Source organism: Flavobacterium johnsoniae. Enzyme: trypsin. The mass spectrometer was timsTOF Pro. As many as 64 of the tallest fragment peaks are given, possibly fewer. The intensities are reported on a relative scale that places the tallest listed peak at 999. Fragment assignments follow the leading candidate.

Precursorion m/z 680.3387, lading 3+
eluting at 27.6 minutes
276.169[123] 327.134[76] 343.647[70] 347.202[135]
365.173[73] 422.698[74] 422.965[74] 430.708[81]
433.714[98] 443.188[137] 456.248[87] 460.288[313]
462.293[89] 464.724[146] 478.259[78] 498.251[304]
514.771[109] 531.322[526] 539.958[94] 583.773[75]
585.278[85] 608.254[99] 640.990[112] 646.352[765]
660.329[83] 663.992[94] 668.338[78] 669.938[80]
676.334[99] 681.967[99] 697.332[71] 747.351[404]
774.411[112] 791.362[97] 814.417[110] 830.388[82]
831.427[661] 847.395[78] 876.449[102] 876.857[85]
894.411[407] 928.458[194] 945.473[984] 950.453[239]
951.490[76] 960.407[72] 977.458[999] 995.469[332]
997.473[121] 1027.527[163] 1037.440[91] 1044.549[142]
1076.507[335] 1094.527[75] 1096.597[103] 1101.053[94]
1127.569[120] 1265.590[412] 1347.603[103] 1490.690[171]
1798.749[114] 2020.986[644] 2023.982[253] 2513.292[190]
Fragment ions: {"276.169": "y2 +TR", "347.202": "y3 +A", "460.288": "y4 +L", "531.322": "y5 +A", "646.352": "y6 +D", "774.411": "y7 +Q", "831.427": "y8 +G", "945.473": "y9 +N", "1044.549": "y10 +V", "747.351": "b6", "894.411": "b7 +F", "995.469": "b8 +T", "1094.527": "b9 +V", "1265.590": "b11 +NG", "697.332": "b12^2 +Q", "814.417": "y8-NH3", "928.458": "y9-NH3", "464.724": "y9-NH3^2", "1027.527": "y10-NH3", "1127.569": "y11-H2O", "365.173": "b6-H2O^2", "977.458": "b8-H2O", "1076.507": "b9-H2O", "1490.690": "b13-H2O"}
Sequence: TK[Carbamidomethyl]ETTEFTVNGQDALATR - 60% or TKE[Carbamidomethyl]TTEFTVNGQDALATR - 5% or TKETTE[Carbamidomethyl]FTVNGQDALATR - 5%
Too few site-determining ions to place the modification firmly.
Neutral mass: 2037.994 Da